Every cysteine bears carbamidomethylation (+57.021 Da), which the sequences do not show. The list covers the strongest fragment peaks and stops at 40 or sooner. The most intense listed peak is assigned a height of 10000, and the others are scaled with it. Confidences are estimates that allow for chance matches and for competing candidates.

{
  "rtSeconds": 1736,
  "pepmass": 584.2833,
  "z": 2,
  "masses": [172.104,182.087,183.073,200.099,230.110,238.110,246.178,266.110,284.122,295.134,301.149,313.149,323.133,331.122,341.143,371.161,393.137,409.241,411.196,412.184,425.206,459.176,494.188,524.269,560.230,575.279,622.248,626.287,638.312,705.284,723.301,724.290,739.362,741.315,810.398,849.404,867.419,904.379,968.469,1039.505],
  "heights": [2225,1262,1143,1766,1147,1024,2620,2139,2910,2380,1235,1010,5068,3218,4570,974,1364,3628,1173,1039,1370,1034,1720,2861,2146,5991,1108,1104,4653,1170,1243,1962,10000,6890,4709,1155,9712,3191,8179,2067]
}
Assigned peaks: 246.178 y2 +VK, 409.241 y3 +Y, 524.269 y4 +D, 638.312 y5 +N, 739.362 y6 +T, 810.398 y7 +A, 867.419 y8 +G, 968.469 y9 +T, 1039.505 y10 +A, 301.149 b3 +QAT, 849.404 y8-H2O, 425.206 y8-H2O^2, 183.073 b2-NH3, 284.122 b3-NH3, 341.143 b4-NH3, 411.196 b5-H2O, 412.184 b5-NH3, 626.287 b7-H2O, 741.315 b8-H2O, 904.379 b9-H2O, 575.279 prec-H2O^2, 331.122 int TND, 393.137 int NDY, 494.188 int TNDY
ID: QATGATNDYVK
How sure: near certain
Modifications: none | Molecular formula: C49H78N14O19 | Precursor error: -4.0 ppm | Share of listed intensity explained: 76% | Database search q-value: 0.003 | Organism: Pseudomonas phage | Termini: one end was not made by the enzyme | Order taken from the database: V10-K11

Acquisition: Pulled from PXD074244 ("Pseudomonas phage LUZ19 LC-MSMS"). Organism of origin: Pseudomonas phage LUZ19. Digested with trypsin. Data were collected on impact II.